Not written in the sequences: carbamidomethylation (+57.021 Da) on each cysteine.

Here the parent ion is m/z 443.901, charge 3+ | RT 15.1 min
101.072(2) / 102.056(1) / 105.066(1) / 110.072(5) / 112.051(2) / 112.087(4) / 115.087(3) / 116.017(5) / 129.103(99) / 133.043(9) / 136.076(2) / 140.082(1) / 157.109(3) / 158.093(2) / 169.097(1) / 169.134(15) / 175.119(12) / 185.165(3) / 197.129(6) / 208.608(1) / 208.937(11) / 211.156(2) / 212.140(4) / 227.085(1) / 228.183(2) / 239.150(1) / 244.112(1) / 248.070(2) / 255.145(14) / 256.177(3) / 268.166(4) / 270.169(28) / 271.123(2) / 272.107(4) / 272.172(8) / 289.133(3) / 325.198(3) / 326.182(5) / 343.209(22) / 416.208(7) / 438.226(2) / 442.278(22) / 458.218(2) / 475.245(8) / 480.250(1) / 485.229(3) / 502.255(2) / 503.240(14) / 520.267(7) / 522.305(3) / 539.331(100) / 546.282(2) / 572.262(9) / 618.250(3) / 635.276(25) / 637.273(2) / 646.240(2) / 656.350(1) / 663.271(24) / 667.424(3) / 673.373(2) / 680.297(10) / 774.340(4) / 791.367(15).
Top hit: RVCSCKPVAPR
Posterior probability: 99%
Matched intensity: 66%
Bond coverage: 9 of 10
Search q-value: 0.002
Precursor neutral mass: 1328.681 Da
Assigned peaks: imm(R-NH3) 112.09, imm(C(cam)) 133.04, y(1)-H2O 157.11, y(1)-NH3 158.09, int. AP 169.10, int. PV-CO 169.13, y(1) 175.12, int. PV 197.13, b(3)++ 208.61, a(2) 228.18, b(2)-NH3 239.15, int. CS 248.07, y(2)-NH3 255.15, b(2) 256.18, int. PVA 268.17, y(5)++ 270.17, y(2) 272.17, int. CK 289.13, y(3)-H2O 325.20, y(3)-NH3 326.18, y(3) 343.21, b(3) 416.21, prec-NH3+++ 438.23, y(4) 442.28, a(4) 475.25, b(4)-H2O 485.23, b(4) 503.24, y(5)-NH3 522.31, y(5) 539.33, a(5) 635.28, b(5)-NH3 646.24, b(5) 663.27, y(6) 667.42, b(6)-NH3 774.34, b(6) 791.37

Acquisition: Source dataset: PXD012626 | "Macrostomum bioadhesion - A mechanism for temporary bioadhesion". Sample from Macrostomum lignano. Conditions of this sample: strain: DV1; material: tail tissue; extract: deglycosylated. Digestion enzyme: trypsin. Fragment spectra were generated by HCD and measured on Q Exactive.